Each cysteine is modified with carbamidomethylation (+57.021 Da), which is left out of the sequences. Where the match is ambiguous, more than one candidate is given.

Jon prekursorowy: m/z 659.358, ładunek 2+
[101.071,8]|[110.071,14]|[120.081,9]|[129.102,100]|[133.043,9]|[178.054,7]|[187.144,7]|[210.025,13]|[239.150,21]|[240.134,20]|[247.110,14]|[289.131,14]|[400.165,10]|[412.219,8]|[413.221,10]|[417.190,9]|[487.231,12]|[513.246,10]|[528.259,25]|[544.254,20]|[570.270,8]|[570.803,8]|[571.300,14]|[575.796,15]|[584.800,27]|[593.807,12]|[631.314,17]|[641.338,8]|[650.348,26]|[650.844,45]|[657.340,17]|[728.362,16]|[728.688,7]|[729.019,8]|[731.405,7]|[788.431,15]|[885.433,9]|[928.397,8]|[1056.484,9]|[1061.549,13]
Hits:
- QKCLGPTCKIL: probable, 90%
Modifications: only the fixed ones
Chemical formula: C56H100N16O16S2
Monoisotopic mass: 1316.6945 Da
Intensity explained: 49%
Source protein: Beta-adducin (ADD2, P35612)
Species: Homo sapiens
Precursor neutral mass: 1316.701 Da
Order taken from the database: Q1-K2, P6-I10
What each peak is:
- y6, 731.405
- y7 +G, 788.431
- y9 +CL, 1061.549
- b3 +QKC, 417.190
- b10^2+, 593.807
- b2-H2O, 239.150
- b2-NH3, 240.134
- b3-NH3, 400.165
- b4-NH3, 513.246
- b5-NH3, 570.270
- b8-NH3, 928.397
- b9-NH3, 1056.484
- b9-H2O^2+, 528.259
- b10-H2O^2+, 584.800
- a1, 101.071
- precursor-H2O^2+, 650.348
- precursor-NH3^2+, 650.844
- int(KC), 289.131
- int(PTCK), 487.231
- C(cam) immonium, 133.043

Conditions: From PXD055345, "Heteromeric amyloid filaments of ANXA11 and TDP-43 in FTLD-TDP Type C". In terms of species, the sample is from Homo sapiens. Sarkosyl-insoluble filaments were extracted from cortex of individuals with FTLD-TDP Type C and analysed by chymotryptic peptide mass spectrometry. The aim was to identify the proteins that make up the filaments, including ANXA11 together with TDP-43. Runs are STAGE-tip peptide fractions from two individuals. Sample details: material: prefrontal cortex, sarkosyl-insoluble filament extract; clinical group: FTLD-TDP type C; extract: sarkosyl-insoluble, chymotrypsin digest; fraction: 4. Digested with chymotrypsin. These are HCD spectra acquired on Q Exactive Plus.